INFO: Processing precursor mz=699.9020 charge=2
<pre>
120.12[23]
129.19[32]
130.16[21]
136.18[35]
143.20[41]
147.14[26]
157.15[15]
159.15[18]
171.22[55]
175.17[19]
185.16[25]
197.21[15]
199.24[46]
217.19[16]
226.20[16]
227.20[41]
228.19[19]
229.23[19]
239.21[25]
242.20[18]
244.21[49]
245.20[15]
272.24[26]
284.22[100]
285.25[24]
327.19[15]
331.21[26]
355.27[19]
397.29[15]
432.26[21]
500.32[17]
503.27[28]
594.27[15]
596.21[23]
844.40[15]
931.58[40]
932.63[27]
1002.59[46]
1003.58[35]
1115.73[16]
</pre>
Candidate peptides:
* GLLLASNNIATSPK: high
Calculated monoisotopic mass: 1397.7878 Da | Matched intensity: 57% | Bond coverage: 10 of 13 | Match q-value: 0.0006 | Neutral mass: 1397.789 Da | Stretches of unproven order: G1-L2, N7-I9
Fragment assignments: 147.14 y1; 244.21 y2; 331.21 y3; 432.26 y4; 503.27 y5; 844.40 y8; 931.58 y9; 1002.59 y10; 1115.73 y11; 171.22 b2; 284.22 b3; 397.29 b4; 129.19 y1-H2O; 226.20 y2-H2O; 227.20 y2-NH3; 143.20 a2; 932.63 y9 13C; 1003.58 y10 13C

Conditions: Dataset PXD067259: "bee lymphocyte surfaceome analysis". The sample analysed here came from Apis mellifera. Sample conditions: material: hemocytes; extract: cell-surface tryptic shaving peptides. Protein cleavage by trypsin. Recorded with HCD fragmentation (instrument: Orbitrap Exploris 240). Low-resolution MS/MS; allow 0.5 m/z on fragment masses.